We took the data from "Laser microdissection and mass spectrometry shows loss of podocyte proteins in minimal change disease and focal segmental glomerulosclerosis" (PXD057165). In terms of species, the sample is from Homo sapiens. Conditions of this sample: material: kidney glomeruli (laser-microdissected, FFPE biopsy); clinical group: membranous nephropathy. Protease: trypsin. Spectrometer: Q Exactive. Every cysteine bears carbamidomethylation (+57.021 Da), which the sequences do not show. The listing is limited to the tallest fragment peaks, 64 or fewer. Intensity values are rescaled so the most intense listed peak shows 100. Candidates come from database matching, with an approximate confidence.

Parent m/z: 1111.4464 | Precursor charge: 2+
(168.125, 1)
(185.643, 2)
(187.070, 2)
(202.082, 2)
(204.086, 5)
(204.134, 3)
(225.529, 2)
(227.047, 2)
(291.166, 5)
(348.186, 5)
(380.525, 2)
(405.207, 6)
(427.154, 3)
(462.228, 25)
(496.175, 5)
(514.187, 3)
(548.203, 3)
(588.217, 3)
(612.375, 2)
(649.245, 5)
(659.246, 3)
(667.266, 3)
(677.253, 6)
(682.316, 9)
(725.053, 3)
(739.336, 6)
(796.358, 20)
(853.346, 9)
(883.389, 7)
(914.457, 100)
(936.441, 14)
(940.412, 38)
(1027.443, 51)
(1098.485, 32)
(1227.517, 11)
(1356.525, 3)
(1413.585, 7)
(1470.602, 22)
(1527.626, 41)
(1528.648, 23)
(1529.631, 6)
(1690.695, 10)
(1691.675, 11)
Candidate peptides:
- GGESGGSYGGGEEASGSGGGYGGGSGK: firm
Elemental formula: C87H128N28O41 | Share of listed intensity explained: 60% | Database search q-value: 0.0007 | Species: Homo sapiens | Measured neutral mass: 2220.878 Da | Cleavage: one end was not made by the enzyme | Residues whose order the peaks leave open: G1-S7, G11-E12, G20-Y21, G26-K27
Matched peaks:
- int. GE, 187.070
- int. SGG, 202.082
- y2, 204.134
- y3, 291.166
- y4, 348.186
- y5, 405.207
- b6-18, 427.154
- y6, 462.228
- b7-18, 514.187
- b8-18, 677.253
- y8, 682.316
- y9, 739.336
- y10, 796.358
- y11, 883.389
- y12, 940.412
- y13, 1027.443
- y14, 1098.485
- y15, 1227.517
- y17, 1413.585
- y18, 1470.602
- y19, 1527.626
- y20, 1690.695